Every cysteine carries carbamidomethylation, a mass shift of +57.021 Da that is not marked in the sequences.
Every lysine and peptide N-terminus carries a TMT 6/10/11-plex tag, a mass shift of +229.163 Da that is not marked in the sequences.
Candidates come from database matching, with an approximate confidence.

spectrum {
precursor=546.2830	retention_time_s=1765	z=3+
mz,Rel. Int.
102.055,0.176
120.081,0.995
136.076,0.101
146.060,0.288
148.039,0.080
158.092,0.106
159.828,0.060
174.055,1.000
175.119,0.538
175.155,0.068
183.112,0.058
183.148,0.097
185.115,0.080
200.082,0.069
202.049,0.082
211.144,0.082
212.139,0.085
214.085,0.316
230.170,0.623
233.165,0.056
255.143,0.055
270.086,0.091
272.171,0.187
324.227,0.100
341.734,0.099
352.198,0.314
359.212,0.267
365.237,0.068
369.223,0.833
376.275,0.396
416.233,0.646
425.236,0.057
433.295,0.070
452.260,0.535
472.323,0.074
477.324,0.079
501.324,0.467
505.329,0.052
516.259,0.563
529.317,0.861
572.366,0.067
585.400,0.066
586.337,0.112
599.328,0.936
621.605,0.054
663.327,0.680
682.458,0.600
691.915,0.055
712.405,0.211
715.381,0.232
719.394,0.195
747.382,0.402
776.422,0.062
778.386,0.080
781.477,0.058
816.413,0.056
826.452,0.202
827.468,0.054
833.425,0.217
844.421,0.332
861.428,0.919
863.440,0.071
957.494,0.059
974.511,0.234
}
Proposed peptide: EGIW(diox)NLFM(ox)PPR - 90%
PTMs: dioxidation on W4 and oxidation on M8
Precursor mass error: -0.6 ppm
Bonds covered: 10 of 10
Measured neutral mass: 1635.827 Da
Order not shown by the fragments: none
Peaks accounted for: 120.08 imm(F) | 599.33 y5-CH4SO | 861.43 b5 | 529.32 b3 | 369.22 y3 | 663.33 y5 | 416.23 b2 | 230.17 whole tag | 516.26 y4 | 175.12 y1 | 452.26 y4-CH4SO | 501.32 a3 | 747.38 b4 | 352.20 y3-NH3 | 359.21 b1 | 974.51 b6 | 826.45 y7-CH4SO | 719.39 a4 | 272.17 y2 | 102.06 imm(E) | 158.09 y1-NH3 | 185.12 y3++ | 957.49 b6-NH3 | 255.14 y2-NH3

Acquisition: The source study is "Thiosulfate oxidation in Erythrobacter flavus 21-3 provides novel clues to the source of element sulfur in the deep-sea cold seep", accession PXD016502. The sample is from Qipengyuania flava. Conditions of this sample: strain: 21-3; genome: CP032228; material: cells; genotype: wild type; medium: 2216E marine broth in artificial seawater. Proteolytic enzyme: trypsin. For these measurements the instrument was Q Exactive Plus and fragmentation was done by HCD.